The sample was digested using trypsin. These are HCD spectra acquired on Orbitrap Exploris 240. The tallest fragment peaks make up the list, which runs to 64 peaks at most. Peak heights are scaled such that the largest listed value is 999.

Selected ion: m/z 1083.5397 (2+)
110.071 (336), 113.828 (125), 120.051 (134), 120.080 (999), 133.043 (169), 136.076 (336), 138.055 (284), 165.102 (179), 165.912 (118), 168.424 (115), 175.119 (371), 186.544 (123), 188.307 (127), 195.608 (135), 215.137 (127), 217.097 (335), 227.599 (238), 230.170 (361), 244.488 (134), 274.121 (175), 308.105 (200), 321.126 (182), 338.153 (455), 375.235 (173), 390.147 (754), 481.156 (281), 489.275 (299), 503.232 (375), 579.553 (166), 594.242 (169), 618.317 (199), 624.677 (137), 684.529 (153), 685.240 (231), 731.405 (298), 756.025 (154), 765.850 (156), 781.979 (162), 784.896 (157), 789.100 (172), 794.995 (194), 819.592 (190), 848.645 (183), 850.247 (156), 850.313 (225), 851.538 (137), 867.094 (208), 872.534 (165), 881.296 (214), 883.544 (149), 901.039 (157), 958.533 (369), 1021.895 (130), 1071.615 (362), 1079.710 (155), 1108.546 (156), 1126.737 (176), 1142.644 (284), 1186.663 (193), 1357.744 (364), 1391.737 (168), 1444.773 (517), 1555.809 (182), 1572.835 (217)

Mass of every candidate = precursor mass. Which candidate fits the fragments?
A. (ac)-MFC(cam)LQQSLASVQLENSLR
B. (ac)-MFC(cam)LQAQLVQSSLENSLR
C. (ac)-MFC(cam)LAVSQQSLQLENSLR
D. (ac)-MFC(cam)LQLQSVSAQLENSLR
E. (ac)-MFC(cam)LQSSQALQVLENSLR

Answer: E

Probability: 99%
Assignments: F immonium 120.080 | C(cam) immonium 133.043 | y1 175.119 | b2 321.126 | y3 375.235 | b3 481.156 | y4 489.275 | b4 594.242 | y5 618.317 | y6 731.405 | y8 958.533 | y9 1071.615 | y10 1142.644 | y12 1357.744 | y13 1444.773 | y14-17 1555.809 | y14 1572.835